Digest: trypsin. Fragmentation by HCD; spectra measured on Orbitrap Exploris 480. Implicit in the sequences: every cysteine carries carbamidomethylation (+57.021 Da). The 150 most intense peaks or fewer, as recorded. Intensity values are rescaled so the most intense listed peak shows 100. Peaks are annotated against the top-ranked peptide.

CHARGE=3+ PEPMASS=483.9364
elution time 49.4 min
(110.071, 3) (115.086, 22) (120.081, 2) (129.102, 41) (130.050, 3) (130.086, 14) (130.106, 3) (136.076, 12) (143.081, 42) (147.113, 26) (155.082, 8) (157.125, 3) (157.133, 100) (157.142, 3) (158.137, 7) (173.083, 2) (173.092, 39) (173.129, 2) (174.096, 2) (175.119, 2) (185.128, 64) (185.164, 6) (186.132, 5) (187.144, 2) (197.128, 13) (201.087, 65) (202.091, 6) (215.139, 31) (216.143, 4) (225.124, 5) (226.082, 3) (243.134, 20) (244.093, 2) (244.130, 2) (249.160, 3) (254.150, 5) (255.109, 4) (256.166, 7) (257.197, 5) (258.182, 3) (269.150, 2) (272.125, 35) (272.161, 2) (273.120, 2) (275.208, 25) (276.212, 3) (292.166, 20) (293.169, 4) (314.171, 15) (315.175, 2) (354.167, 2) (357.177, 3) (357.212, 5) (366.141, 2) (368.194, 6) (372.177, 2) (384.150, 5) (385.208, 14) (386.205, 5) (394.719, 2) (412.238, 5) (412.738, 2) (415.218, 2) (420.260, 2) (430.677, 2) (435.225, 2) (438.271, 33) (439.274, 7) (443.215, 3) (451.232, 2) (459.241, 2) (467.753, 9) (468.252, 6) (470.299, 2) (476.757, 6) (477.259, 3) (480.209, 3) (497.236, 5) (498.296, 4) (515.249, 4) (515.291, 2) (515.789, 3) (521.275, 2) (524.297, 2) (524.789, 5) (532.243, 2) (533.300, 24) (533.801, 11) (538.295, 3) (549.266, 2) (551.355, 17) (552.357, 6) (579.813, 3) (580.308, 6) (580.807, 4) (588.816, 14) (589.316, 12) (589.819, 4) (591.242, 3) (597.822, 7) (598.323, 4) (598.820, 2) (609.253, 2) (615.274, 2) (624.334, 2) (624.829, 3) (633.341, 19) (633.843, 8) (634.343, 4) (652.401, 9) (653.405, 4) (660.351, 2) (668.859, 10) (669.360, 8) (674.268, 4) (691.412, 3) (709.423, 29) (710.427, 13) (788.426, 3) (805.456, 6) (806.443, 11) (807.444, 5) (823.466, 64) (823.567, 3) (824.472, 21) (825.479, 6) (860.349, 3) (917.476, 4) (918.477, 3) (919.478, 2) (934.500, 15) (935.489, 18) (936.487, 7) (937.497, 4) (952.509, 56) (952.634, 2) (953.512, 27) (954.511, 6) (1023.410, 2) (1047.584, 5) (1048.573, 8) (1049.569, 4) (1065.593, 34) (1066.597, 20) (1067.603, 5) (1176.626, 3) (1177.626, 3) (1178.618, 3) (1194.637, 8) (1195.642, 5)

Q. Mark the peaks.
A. 147.113 -> y1; 275.208 -> y2; 438.271 -> y3; 551.355 -> y4; 652.401 -> y5; 709.423 -> y6; 823.466 -> y7; 412.238 -> y7^2; 952.509 -> y8; 476.757 -> y8^2; 1065.593 -> y9; 533.300 -> y9^2; 1194.637 -> y10; 597.822 -> y10^2; 633.341 -> y11^2; 668.859 -> y12^2; 185.128 -> b2; 256.166 -> b3; 385.208 -> b4; 498.296 -> b5; 129.102 -> y1-H2O; 130.086 -> y1-NH3; 257.197 -> y2-H2O; 258.182 -> y2-NH3; 420.260 -> y3-H2O; 691.412 -> y6-H2O; 805.456 -> y7-H2O; 806.443 -> y7-NH3; 934.500 -> y8-H2O; 935.489 -> y8-NH3; 467.753 -> y8-H2O^2; 1047.584 -> y9-H2O; 1048.573 -> y9-NH3; 524.297 -> y9-H2O^2; 524.789 -> y9-NH3^2; 1176.626 -> y10-H2O; 588.816 -> y10-H2O^2; 624.334 -> y11-H2O^2; 624.829 -> y11-NH3^2; 660.351 -> y12-NH3^2; 157.133 -> a2; 357.212 -> a4; 470.299 -> a5; 115.086 -> int AA-CO; 143.081 -> int AA; 173.092 -> int AE-CO; 187.144 -> int TL-CO; 197.128 -> int TL-H2O; 201.087 -> int AE; 215.139 -> int TL; 225.124 -> int EL-H2O; 226.082 -> int EN-H2O; 243.134 -> int EL; 244.093 -> int EN; 254.150 -> int GTL-H2O; 255.109 -> int NGT-H2O; 272.125 -> int AAE; 272.161 -> int GTL; 273.120 -> int NGT; 292.166 -> int YK; 314.171 -> int AEL; 354.167 -> int ELE-H2O; 357.177 -> int LEN; 372.177 -> int ELE; 386.205 -> int NGTL; 435.225 -> int GTLY; 443.215 -> int AELE; 136.076 -> imm(Y); 130.106 -> y1-H2O M+1; 158.137 -> a2 M+1; 174.096 -> int AE-CO M+1; 186.132 -> b2 M+1; 202.091 -> int AE M+1; 216.143 -> int TL M+1; 276.212 -> y2 M+1; 293.169 -> int YK M+1; 315.175 -> int AEL M+1; 412.738 -> y7^2 M+1; 439.274 -> y3 M+1; 468.252 -> y8-H2O^2 M+1; 477.259 -> y8^2 M+1; 533.801 -> y9^2 M+1; 552.357 -> y4 M+1; 589.316 -> y10-H2O^2 M+1; 589.819 -> y10-H2O^2 M+2; 598.323 -> y10^2 M+1; 598.820 -> y10^2 M+2; 633.843 -> y11^2 M+1; 634.343 -> y11^2 M+2; 653.405 -> y5 M+1; 669.360 -> y12^2 M+1; 710.427 -> y6 M+1; 807.444 -> y7-NH3 M+1; 824.472 -> y7 M+1; 825.479 -> y7 M+2; 936.487 -> y8-NH3 M+1; 937.497 -> y8-NH3 M+2; 953.512 -> y8 M+1; 954.511 -> y8 M+2; 1049.569 -> y9-NH3 M+1; 1066.597 -> y9 M+1; 1067.603 -> y9 M+2; 1177.626 -> y10-H2O M+1; 1195.642 -> y10 M+1

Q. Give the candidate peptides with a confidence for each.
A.
1. LAAELENGTLYKK, probability 99%